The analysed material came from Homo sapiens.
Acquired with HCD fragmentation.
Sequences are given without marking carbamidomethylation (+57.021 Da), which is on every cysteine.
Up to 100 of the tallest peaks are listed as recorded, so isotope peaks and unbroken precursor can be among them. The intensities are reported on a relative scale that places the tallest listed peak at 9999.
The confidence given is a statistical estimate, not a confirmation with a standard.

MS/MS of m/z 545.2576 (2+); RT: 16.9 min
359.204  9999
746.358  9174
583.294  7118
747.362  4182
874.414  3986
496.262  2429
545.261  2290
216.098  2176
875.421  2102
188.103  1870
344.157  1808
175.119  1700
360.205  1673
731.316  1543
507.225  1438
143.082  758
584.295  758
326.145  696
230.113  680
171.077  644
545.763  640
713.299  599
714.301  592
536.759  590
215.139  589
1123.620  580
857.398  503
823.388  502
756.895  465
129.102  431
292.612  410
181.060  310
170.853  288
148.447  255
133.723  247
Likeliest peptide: NTQYSHPSR (99%)
Modifications: none | Molecular formula: C45H68N16O16 | Monoisotopic mass: 1088.4999 Da | Intensity explained: 90% | Species: Homo sapiens | Precursor neutral mass: 1088.501 Da
Annotation:
m/z 359.204: y3
m/z 746.358: y6
m/z 583.294: y5
m/z 747.362: y6 iso1
m/z 874.414: y7
m/z 496.262: y4
m/z 545.261: precursor^2
m/z 216.098: b2
m/z 875.421: y7 iso1
m/z 188.103: a2
m/z 344.157: b3
m/z 175.119: y1
m/z 360.205: y3 iso1
m/z 731.316: b6
m/z 507.225: b4
m/z 584.295: y5 iso1
m/z 326.145: b3-18
m/z 230.113: internal-TQ
m/z 545.763: precursor^2 iso1
m/z 713.299: b6-18
m/z 857.398: y7-17